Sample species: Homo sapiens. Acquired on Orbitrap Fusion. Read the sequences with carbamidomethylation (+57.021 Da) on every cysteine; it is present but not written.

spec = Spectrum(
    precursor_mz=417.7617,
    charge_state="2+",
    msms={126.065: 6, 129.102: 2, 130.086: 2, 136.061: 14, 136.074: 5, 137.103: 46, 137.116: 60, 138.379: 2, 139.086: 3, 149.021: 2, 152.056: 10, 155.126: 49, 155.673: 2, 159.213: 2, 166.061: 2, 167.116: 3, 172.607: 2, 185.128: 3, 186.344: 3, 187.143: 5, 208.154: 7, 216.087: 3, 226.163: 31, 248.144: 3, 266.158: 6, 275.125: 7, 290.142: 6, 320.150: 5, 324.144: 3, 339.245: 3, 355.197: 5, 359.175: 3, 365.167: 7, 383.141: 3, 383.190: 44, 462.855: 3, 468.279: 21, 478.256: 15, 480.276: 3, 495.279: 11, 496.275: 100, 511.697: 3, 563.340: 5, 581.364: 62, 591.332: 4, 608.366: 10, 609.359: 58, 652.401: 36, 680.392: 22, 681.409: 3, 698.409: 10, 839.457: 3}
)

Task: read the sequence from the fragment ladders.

The precursor, m/z 417.7617 with charge state 2+, has neutral mass 833.509 Da.

The y series is read from the C-terminus and starts from water plus a proton (19.018):
y1 155.126: +136.108 = K(+8.01)
y2 226.163: +71.037 = A
y3 339.245: +113.082 = L/I
y5 581.364: +242.119 = a mass that would fit E + L/I, or K + N, or N + Q
Intact peptide (MH+) less the final y ion: 253.15 = a mass that would fit P + R

b series, N-terminal residue first, counted from a proton (1.007):
b? 383.190: +382.183 = a gap that this step does not resolve
b? 496.275: +113.085 = L/I
b? 609.359: +113.084 = L/I
b? 680.392: +71.033 = A
What remains between the final b ion and the whole peptide (MH+, less water)? 136.11 = K(+8.01)

Across the two ladders, b 383.190 to the complement of y 581.364: 129.03 = E

So far the sequence reads {253.15}ELLAK[+8.0142], with masses in place of the unread parts. Each L may be isoleucine.

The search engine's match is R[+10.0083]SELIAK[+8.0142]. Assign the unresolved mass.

253.15 Da is R[+10.0083]S, whose residues add up to 253.141.
The whole peptide comes to 833.509 Da, against 833.509 measured.

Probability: 99%
Fragment assignments:
137.116 y1-H2O
155.126 y1
185.128 int. IA
208.154 y2-H2O
226.163 y2
339.245 y3
355.197 a3
383.190 b3
468.279 a4
478.256 b4-H2O
496.275 b4
581.364 y5
609.359 b5
652.401 a6
680.392 b6